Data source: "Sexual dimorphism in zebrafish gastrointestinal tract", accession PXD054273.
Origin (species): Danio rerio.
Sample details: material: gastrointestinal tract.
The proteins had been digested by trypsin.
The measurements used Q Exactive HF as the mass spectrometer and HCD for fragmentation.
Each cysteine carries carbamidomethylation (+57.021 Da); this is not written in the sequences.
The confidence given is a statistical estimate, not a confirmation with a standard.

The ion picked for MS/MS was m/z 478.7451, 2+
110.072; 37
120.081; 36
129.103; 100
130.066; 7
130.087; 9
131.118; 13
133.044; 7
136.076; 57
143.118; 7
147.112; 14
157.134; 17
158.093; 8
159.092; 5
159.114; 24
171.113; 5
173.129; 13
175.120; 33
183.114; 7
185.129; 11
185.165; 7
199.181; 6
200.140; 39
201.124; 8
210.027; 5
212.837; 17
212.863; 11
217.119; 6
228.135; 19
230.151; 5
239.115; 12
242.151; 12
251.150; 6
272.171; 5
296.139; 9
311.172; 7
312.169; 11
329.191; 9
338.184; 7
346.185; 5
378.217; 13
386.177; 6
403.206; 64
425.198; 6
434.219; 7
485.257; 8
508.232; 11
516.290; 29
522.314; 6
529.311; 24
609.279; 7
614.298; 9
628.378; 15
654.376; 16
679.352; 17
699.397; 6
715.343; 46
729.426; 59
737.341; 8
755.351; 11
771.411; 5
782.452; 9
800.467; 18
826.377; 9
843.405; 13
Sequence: IQTEFYR
How sure: 99%
Elemental formula: C44H65N11O13
Explained intensity: 23%
Bond coverage: 6 of 6
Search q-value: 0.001
Species: Danio rerio
Annotation:
136.08 imm. Y
715.34 y5+
120.08 imm. F
175.12 y1+
843.41 y6+
242.15 b2+
826.38 y6-NH3+
614.30 y4+
158.09 y1-NH3+
485.26 y3+
338.18 y2+
Looks chimeric with: HTWTTQYIGGNR (3+, m/z 478.57): b2+ 239.12, y3+ 346.19, y4+ 403.21, b3+ 425.20, y5+ 516.29, y6+ 679.35, b6+ 755.35